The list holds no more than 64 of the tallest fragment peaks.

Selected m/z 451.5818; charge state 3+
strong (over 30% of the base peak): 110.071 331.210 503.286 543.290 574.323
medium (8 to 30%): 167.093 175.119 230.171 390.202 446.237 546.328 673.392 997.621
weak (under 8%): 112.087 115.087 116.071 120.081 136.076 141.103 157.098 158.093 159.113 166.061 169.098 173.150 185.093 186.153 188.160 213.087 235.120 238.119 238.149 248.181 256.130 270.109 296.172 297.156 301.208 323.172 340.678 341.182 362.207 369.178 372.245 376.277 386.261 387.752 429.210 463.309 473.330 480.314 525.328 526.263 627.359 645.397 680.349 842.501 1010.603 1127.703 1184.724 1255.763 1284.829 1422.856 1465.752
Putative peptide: (tmt)-C(cam)LAVHPDGVR (99%)
Explained intensity: 77% | Backbone bonds with an ion: 8 of 9 | Taxon: Homo sapiens | Precursor neutral mass: 1351.724 Da
Peaks accounted for: {"imm. H": 110.071, "imm. R-17": 112.087, "int GV": 157.098, "y1-17": 158.093, "y1": 175.119, "int PD-28": 185.093, "int PD": 213.087, "tag ion": 230.171, "int HP": 235.120, "int PDG": 270.109, "y3": 331.210, "y6(2+)": 340.678, "a1": 362.207, "int PDGV": 369.178, "b1": 390.202, "y4-17": 429.210, "y4": 446.237, "b2": 503.286, "y5-17": 526.263, "y5": 543.290, "a3": 546.328, "b3": 574.323, "a4": 645.397, "b4": 673.392, "y6": 680.349}

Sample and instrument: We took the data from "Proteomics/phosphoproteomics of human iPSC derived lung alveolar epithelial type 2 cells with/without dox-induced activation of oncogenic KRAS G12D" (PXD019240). The sample originates from Homo sapiens. Sample conditions: strain: iPSC line with NKX2-1 GFP and SFTPC tdTomato reporters; material: iPSC-derived alveolar epithelial type 2 cells; genotype: doxycycline-inducible KRAS G12D in AAVS1; extract: whole proteome; tmt mix: doxycycline vs vehicle. Protein cleavage by trypsin. MS/MS acquired on Q Exactive HF-X. The peak lists were processed by MaxQuant, which moves fragments of known charge to their 1+ m/z.